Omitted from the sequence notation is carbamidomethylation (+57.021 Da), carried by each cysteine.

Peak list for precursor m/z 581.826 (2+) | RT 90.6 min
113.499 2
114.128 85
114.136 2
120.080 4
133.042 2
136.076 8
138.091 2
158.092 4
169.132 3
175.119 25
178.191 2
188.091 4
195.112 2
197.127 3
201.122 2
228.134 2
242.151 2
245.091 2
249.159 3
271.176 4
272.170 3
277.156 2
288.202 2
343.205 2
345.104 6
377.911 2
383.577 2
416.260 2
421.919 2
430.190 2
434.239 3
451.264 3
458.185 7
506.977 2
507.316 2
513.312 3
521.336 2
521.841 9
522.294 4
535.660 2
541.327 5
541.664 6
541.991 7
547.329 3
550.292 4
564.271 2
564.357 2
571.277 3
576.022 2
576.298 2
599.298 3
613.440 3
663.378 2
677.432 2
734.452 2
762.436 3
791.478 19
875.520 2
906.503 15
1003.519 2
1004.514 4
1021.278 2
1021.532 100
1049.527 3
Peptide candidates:
#1 [Dimethyl]-LDDNLLYLR 0.90
Formula: C53H87N13O16 | Monoisotopic mass: 1161.6394 Da | Explained intensity: 71% | Backbone bonds with an ion: 8 of 8 | Source protein: Large ribosomal subunit protein bL19m (Mrpl19, Q9D338) | Neutral mass: 1161.637 Da
What each peak is:
113.499 2 none
114.128 85 a1
114.136 2 none
120.080 4 none
133.042 2 none
136.076 8 imm. Y
138.091 2 none
158.092 4 y1-NH3
169.132 3 none
175.119 25 y1
178.191 2 none
188.091 4 none
195.112 2 none
197.127 3 none
201.122 2 none
228.134 2 internal NL
242.151 2 none
245.091 2 none
249.159 3 internal LY-CO
271.176 4 y2-NH3
272.170 3 none
277.156 2 internal LY
288.202 2 y2
343.205 2 none
345.104 6 internal DDN
377.911 2 none
383.577 2 none
416.260 2 none
421.919 2 none
430.190 2 none
434.239 3 y3-NH3
451.264 3 y3
458.185 7 internal DDNL
506.977 2 none
507.316 2 none
513.312 3 none
521.336 2 none
521.841 9 none
522.294 4 none
535.660 2 none
541.327 5 none
541.664 6 none
541.991 7 none
547.329 3 y4-NH3
550.292 4 none
564.271 2 none
564.357 2 y4
571.277 3 none
576.022 2 none
576.298 2 none
599.298 3 b5
613.440 3 none
663.378 2 none
677.432 2 y5
734.452 2 none
762.436 3 none
791.478 19 y6
875.520 2 none
906.503 15 y7
1003.519 2 y8-H2O
1004.514 4 y8-NH3
1021.278 2 none
1021.532 100 y8
1049.527 3 none

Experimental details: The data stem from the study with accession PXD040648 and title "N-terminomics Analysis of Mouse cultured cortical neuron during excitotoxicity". This sample is of Mus musculus origin. Experimental condition: strain: C57BL/6; material: primary cortical neurons (embryonic, 7 days in vitro); medium: neurobasal medium with B27; extract: N-terminal peptide enrichment (TAILS); fraction: fraction 1. The proteins underwent trypsin digestion. Acquisition: HCD on LTQ Orbitrap.